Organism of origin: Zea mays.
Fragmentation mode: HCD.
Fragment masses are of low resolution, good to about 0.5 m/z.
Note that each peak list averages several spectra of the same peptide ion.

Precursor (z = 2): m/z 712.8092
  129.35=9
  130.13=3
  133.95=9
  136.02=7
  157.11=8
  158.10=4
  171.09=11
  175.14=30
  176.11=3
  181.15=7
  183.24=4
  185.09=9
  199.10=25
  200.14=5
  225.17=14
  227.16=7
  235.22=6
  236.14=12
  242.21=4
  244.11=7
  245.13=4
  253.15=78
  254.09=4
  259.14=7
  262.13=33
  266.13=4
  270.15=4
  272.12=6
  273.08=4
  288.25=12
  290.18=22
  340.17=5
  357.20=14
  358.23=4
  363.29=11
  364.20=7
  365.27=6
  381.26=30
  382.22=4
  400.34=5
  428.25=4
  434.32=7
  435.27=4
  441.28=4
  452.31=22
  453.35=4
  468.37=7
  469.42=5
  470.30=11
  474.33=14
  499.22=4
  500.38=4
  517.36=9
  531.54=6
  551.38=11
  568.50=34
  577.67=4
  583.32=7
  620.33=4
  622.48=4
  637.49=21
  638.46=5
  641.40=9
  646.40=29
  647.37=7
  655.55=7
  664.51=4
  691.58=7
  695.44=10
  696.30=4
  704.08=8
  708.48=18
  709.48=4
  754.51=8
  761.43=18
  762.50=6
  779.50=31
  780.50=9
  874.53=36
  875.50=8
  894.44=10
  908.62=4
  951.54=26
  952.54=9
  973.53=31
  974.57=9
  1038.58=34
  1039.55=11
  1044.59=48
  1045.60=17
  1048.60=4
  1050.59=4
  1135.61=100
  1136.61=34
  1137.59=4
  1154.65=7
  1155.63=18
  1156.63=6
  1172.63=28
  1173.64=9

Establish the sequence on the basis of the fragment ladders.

At charge 2+, a precursor m/z of 712.8092 gives a neutral mass of 1423.604 Da.

The y series is read from the C-terminus and starts from water plus a proton (19.018):
y1 175.14: +156.12 = R
y2 288.25: +113.11 = L/I
y(n) 637.49: +349.24 = a gap, perhaps W + Y
y(n) 708.48: +70.99 = A
y(n) 779.50: +71.02 = A
y(n) 894.44: +114.94 = D
y(n) 951.54: +57.10 = G
y(n) 1038.58: +87.04 = S
y(n) 1135.61: +97.03 = P
Last y -> MH+ (whole peptide): 289.00 = a gap, perhaps C + W

b series from the N-terminal end, starting value H+ (1.007):
b2 290.18: +289.17 = a gap, perhaps C + W
b(n) 646.40: +356.22 = an unassigned stretch

Reading, N- to C-terminus: <289.17>PSGDAA<349.24>LR (unresolved stretches are given as masses). L is written for L/I.

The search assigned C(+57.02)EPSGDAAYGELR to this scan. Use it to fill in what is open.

- C(+57.02)E: calculated 289.073, observed 289.17
- YGE: calculated 349.127, observed 349.24
Total: 1423.604 Da calculated, 1423.604 Da from the precursor.

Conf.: 99%
Fragment annotation: y(1)+ at 175.14; y(2)+ at 288.25; y(5)+ at 637.49; y(6)+ at 708.48; y(7)+ at 779.50; y(8)+ at 894.44; y(9)+ at 951.54; y(10)+ at 1038.58; y(11)+ at 1135.61; y(11)++ at 568.50; b(2)+ at 290.18; b(6)+ at 646.40; y(1)-H2O+ at 157.11; y(3)-NH3+ at 400.34; y(5)-NH3+ at 620.33; y(7)-H2O+ at 761.43; b(2)-H2O+ at 272.12; a(2)+ at 262.13; y(4)+ or b(4)+ at 474.33; p-H2O++ at 704.08; y(5)+ isotope at 638.46; b(6)+ isotope at 647.37; y(6)+ isotope at 709.48; y(7)+ isotope at 780.50; y(9)+ isotope at 952.54; y(10)+ isotope at 1039.55; y(11)+ isotope at 1136.61